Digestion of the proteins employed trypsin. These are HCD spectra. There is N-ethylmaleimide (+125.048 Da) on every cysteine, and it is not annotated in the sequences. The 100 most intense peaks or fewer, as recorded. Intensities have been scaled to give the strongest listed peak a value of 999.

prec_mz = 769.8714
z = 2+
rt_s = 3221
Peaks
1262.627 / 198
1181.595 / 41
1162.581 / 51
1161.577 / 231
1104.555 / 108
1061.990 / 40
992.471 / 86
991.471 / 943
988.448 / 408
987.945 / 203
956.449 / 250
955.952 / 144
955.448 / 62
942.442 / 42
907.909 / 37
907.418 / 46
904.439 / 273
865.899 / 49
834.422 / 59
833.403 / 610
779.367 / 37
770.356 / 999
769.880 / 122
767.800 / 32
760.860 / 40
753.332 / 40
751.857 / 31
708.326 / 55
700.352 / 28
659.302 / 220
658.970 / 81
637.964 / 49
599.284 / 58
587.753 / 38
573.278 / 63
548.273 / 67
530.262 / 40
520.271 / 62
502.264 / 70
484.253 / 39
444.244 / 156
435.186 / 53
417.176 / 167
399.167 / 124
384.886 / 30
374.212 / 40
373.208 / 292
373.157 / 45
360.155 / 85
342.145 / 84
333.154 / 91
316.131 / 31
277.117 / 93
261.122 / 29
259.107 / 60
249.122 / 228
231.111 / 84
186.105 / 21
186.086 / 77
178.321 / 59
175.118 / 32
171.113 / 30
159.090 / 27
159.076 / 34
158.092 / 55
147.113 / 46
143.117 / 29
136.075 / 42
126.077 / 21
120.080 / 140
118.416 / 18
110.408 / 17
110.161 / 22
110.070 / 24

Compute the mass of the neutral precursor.
1537.728 Da, found by subtracting 1.00728 from the m/z and multiplying the difference by 2.

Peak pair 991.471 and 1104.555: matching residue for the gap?
The step is 113.084; leucine or isoleucine (L/I) has residue mass 113.084 and matches it.

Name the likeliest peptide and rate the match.
EFTGISAPYEAPEK (99%)

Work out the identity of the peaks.
y1 147.113 | y3 373.208 | y4 444.244 | y7 833.403 | y8 904.439 | y9 991.471 | y10 1104.555 | y11 1161.577 | y12 1262.627 | b2 277.117 | b4 435.186 | b5 548.273 | b2-H2O 259.107 | b3-H2O 360.155 | b4-H2O 417.176 | b5-H2O 530.262 | a2 249.122 | parent-H2O 2+ 760.860 | internal GI-CO 143.117 | internal TG 159.076 | internal GI 171.113 | internal PY 261.122 | immonium F 120.080 | immonium Y 136.075 | y3 iso1 374.212 | y9 iso1 992.471 | y11 iso1 1162.581

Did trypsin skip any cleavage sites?
Count: 0.